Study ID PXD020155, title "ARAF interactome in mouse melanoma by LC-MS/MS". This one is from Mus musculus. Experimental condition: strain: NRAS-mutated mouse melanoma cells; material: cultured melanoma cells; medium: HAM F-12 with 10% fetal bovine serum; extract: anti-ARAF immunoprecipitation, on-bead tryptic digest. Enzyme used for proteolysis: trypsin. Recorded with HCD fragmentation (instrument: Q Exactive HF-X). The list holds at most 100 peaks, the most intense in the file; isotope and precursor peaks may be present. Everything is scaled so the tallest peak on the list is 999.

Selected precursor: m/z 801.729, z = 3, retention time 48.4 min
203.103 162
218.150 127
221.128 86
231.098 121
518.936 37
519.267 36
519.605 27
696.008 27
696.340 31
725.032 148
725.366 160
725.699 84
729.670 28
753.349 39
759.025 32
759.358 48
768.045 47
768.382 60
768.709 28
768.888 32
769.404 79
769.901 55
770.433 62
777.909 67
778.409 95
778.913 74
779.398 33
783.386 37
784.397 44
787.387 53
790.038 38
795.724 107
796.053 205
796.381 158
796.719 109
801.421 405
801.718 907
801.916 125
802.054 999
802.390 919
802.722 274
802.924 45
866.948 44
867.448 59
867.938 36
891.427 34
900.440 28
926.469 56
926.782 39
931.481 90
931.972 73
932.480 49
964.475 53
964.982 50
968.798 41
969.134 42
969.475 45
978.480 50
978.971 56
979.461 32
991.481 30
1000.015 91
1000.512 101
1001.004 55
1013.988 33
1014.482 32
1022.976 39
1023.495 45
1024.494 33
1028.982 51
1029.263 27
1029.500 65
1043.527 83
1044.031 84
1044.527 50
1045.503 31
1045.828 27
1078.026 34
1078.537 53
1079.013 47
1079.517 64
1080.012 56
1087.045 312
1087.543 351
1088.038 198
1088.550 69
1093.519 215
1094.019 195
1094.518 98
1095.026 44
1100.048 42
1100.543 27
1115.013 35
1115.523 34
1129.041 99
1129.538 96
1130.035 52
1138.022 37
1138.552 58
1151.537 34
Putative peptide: TESSHEQWLFRRLQEEEAK
Chance of being right: 99%
Chemical formula: C104H159N31O35
Theoretical neutral mass: 2402.1615 Da
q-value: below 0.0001
Fragment matches: y2 (218.150), y14++ (931.481), y15++ (1000.015), y16++ (1043.527), y17++ (1087.045), y17+++ (725.032), y18+++ (768.045), b2 (231.098), b15++ (964.475), b16++ (1028.982), b17++ (1093.519), b18++ (1129.041), y17-H2O++ (1078.026), y17-NH3++ (1078.537), b14-NH3++ (891.427), a2 (203.103), p-H2O+++ (795.724), p-NH3+++ (796.053), y17+++ isotope (725.366), y17+++ 2nd isotope (725.699), y18+++ isotope (768.382), p-NH3+++ isotope (796.381), p-NH3+++ 2nd isotope (796.719), b15++ isotope (964.982), y15++ isotope (1000.512), y16++ isotope (1044.031), y16++ 2nd isotope (1044.527), y17++ isotope (1087.543), y17++ 2nd isotope (1088.038), b17++ isotope (1094.019), b17++ 2nd isotope (1094.518), b17++ 3rd isotope (1095.026), b18++ isotope (1129.538), b18++ 2nd isotope (1130.035)